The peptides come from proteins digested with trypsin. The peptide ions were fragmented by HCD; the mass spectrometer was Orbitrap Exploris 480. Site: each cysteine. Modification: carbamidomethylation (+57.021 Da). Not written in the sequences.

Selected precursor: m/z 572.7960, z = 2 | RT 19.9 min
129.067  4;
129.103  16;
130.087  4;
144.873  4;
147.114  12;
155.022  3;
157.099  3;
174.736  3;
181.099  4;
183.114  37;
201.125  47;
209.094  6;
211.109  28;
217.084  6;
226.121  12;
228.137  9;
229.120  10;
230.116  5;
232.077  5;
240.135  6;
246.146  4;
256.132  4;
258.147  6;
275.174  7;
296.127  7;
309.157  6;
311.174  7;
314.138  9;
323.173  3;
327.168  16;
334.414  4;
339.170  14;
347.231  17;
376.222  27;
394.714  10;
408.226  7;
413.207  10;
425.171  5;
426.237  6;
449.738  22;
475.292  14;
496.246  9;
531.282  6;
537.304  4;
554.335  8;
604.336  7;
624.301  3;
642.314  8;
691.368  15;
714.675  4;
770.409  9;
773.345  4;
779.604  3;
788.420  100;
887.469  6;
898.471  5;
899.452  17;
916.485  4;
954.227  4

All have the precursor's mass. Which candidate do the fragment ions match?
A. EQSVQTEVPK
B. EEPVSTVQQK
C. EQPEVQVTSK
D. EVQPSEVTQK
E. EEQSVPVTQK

D, EVQPSEVTQK. Matched b and y ions by option: 2 for A, 2 for B, 2 for C, 10 for D and 4 for E.

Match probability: 99%
Annotation: 129.103 y1-18 | 130.087 y1-17 | 147.114 y1 | 201.125 a2 | 211.109 b2-18 | 217.084 int(SE) | 226.121 int(QP) | 228.137 int(VQ) | 229.120 b2 | 230.116 int(TQ) | 258.147 y2-17 | 275.174 y2 | 296.127 int(PSE-18) | 314.138 int(PSE) | 339.170 b3-18 | 376.222 y3 | 394.714 y7^2 | 413.207 int(PSEV) | 449.738 y8-18^2 | 475.292 y4 | 604.336 y5 | 642.314 int(PSEVTQ) | 691.368 y6 | 770.409 y7-18 | 788.420 y7 | 898.471 y8-18 | 899.452 y8-17 | 916.485 y8